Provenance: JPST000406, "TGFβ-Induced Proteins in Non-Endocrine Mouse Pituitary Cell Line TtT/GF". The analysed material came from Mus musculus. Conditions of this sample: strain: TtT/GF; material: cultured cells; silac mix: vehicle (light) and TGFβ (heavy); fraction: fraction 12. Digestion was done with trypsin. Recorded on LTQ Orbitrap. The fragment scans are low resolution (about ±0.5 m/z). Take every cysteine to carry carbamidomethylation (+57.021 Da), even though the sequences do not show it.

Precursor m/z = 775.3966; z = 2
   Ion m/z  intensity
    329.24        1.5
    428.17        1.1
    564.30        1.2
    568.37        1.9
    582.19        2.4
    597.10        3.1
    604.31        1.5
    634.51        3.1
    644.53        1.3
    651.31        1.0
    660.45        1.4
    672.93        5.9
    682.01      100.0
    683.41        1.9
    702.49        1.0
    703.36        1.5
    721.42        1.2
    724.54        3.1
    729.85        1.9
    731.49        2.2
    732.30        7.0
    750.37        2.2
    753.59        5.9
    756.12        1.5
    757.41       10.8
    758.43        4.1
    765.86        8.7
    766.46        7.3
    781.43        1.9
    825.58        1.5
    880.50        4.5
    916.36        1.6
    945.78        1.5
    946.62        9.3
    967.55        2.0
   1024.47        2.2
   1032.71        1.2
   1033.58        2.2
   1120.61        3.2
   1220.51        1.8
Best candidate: AISSASSPQSPGDALR(+6.02)
Confidence: 90%
Alternative assignments: none
Calculated mass: 1548.7839 Da | Mass error: -3.4 ppm | Intensity explained: 11% | Bond coverage: 4 of 15 | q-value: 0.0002 | Measured neutral mass: 1548.779 Da
Explained peaks: 634.51 -> y6+; 766.46 -> parent-H2O++; 946.62 -> y9+; 1033.58 -> y10+; 1120.61 -> y11+